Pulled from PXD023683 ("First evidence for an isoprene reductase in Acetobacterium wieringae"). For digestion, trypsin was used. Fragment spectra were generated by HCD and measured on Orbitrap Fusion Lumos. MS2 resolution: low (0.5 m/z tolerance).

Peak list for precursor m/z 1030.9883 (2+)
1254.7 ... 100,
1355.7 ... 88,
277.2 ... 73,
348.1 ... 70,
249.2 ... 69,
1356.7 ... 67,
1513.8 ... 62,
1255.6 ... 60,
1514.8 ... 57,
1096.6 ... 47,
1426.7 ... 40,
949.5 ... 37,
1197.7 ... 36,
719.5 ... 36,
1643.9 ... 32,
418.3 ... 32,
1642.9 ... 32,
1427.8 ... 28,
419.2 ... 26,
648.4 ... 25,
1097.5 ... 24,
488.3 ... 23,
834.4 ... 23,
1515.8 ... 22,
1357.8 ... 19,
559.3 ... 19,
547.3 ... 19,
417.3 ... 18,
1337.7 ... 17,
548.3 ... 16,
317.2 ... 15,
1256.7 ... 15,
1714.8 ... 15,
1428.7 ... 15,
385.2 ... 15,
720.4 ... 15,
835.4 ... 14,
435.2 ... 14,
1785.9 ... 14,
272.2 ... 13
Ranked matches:
  YLAAESATGTFDDATETAVK	confident, 99%
PTMs: none | Elemental formula: C89H137N21O35 | Monoisotopic mass: 2059.9586 Da | Bond coverage: 16 of 19 | Measured neutral mass: 2059.962 Da | Order not fixed by the main ion series: Y1-L2, A18-K20
Ions assigned:
y12+ 1254.7
y13+ 1355.7
b2+ 277.2
b3+ 348.1
a2+ 249.2
y13+ 13C 1356.7
y15+ 1513.8
y12+ 13C 1255.6
y10+ 1096.6
y14+ 1426.7
y9+ 949.5
y11+ 1197.7
y7+ 719.5
y4+ 418.3
y16+ 1642.9
y14+ 13C 1427.8
y6+ 648.4
y10+ 13C 1097.5
y8+ 834.4
y5+ 547.3
y13-H2O+ 1337.7
y3+ 317.2
y7+ 13C 720.4
y8+ 13C 835.4